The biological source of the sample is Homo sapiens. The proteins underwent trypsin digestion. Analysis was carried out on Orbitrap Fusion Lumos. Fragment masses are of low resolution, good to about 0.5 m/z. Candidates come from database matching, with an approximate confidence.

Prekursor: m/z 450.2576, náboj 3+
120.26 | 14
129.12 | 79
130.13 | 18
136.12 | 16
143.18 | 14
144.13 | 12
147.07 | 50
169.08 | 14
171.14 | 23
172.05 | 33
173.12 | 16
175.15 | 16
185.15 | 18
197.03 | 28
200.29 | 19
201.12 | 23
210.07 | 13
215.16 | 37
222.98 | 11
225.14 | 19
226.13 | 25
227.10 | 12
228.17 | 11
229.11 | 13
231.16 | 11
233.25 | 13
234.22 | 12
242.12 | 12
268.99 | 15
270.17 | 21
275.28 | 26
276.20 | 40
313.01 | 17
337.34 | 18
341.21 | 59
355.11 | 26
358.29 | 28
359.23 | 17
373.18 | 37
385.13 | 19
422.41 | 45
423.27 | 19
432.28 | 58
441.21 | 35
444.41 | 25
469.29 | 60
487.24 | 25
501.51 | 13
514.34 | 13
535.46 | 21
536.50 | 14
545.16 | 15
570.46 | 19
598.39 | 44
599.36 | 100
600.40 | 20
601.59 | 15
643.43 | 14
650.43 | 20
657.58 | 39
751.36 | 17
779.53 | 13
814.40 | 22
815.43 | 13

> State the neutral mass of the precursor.
In daltons, 1347.751, from (m/z − 1.00728) × 3.

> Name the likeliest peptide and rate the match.
RLAQETDIFKK
Est. probability: 99%
Runners-up: nothing close

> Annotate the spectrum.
{"a1 or y1-18": 129.12, "y1": 147.07, "b3(2+)": 171.14, "b2": 270.17, "y2": 275.28, "b3": 341.21, "y3": 422.41, "y7(2+)": 441.21, "precursor-18(3+)": 444.41, "b4": 469.29, "y4": 535.46, "b5": 598.39, "y5": 650.43, "y6": 751.36, "b7": 814.40, "b7 iso1": 815.43}

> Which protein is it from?
40S small subunit processome assembly factor 1 (FSAF1, Q8NDD1), residues 230 to 240.

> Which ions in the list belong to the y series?
y1, y2, y3, y4, y5, y6 and y7.